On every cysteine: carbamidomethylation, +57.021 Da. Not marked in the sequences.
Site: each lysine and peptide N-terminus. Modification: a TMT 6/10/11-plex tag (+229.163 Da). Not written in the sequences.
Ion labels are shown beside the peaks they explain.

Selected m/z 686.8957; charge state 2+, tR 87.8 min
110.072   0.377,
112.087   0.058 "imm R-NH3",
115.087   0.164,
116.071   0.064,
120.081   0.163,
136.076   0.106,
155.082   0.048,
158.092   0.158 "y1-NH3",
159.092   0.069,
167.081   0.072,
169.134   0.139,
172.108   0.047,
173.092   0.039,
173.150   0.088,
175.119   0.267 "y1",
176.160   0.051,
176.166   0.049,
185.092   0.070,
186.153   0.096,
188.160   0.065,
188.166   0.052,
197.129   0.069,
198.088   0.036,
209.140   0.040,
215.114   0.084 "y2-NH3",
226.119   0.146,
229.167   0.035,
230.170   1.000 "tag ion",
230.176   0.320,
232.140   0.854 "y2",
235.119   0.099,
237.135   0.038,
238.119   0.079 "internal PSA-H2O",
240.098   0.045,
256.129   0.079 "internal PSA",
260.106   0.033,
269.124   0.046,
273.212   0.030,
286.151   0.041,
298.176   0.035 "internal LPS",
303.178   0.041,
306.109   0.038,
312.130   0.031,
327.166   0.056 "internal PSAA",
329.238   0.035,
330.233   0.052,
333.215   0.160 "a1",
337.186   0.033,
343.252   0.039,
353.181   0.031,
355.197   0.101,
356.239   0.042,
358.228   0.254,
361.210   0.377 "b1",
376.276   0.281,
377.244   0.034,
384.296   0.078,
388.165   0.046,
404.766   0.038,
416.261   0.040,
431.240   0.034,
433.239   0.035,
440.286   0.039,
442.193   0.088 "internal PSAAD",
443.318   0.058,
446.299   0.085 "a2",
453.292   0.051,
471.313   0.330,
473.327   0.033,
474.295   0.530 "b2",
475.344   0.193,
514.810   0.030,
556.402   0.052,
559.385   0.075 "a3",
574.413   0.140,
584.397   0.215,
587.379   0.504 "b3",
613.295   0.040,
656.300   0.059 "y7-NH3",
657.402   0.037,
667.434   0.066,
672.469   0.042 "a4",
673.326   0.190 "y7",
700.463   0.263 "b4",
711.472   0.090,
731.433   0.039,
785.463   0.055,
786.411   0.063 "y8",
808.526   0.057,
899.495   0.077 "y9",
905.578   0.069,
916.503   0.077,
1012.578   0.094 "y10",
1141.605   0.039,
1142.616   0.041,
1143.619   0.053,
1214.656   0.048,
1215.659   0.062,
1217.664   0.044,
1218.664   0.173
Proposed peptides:
1) MLLLPSAADGR, 99%
Theoretical neutral mass: 1371.7747 Da
Explained intensity: 46%
Bond coverage: 6 of 10
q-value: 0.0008
Source protein: DnaJ homolog subfamily C member 2 (DNAJC2, Q99543)
Precursor neutral mass: 1371.777 Da

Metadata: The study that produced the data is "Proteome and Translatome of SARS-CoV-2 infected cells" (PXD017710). Derived from Homo sapiens. Sample conditions: run type: fraction series; material: cells; fraction: 7. The digest was prepared with trypsin. Instrument: Q Exactive HF; fragmentation: HCD.